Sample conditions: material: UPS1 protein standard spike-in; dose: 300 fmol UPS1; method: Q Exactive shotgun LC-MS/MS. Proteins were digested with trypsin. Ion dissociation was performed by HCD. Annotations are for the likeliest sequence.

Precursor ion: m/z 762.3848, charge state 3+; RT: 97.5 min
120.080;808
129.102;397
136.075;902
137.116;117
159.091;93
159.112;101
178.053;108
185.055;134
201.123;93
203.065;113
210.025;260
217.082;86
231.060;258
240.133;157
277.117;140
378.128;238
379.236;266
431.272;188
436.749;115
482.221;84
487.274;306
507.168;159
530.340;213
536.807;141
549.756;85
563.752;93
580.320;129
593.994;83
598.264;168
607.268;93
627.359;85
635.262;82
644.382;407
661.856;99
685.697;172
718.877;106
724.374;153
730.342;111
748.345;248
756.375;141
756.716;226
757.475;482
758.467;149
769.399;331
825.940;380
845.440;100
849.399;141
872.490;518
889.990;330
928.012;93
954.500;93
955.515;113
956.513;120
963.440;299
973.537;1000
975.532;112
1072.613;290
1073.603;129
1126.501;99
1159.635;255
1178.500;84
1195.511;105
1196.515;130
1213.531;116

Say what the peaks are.
  431.272 y(3)
  530.340 y(4)
  644.382 y(5)
  757.475 y(6)
  379.236 y(6)^2
  872.490 y(7)
  436.749 y(7)^2
  973.537 y(8)
  487.274 y(8)^2
  1072.613 y(9)
  536.807 y(9)^2
  1159.635 y(10)
  580.320 y(10)^2
  661.856 y(11)^2
  718.877 y(12)^2
  769.399 y(13)^2
  825.940 y(14)^2
  889.990 y(15)^2
  954.500 y(16)^2
  685.697 y(17)^3
  231.060 b(2)
  378.128 b(3)
  507.168 b(4)
  635.262 b(5)
  748.345 b(6)
  849.399 b(7)
  963.440 b(8)
  482.221 b(8)^2
  1126.501 b(9)
  563.752 b(9)^2
  1213.531 b(10)
  607.268 b(10)^2
  129.102 y(1)-18
  627.359 y(5)-17
  955.515 y(8)-18
  956.513 y(8)-17
  730.342 b(6)-18
  1195.511 b(10)-18
  1196.515 b(10)-17
  598.264 b(10)-18^2
  203.065 a(2)
  756.375 precursor-18^3
  756.716 precursor-17^3
  201.123 int(VT)
  217.082 int(TD)
  277.117 int(FE)
  120.080 F immonium
  136.075 Y immonium

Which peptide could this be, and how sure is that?
DDFEKLTNYSVTDLNVQRK (99%)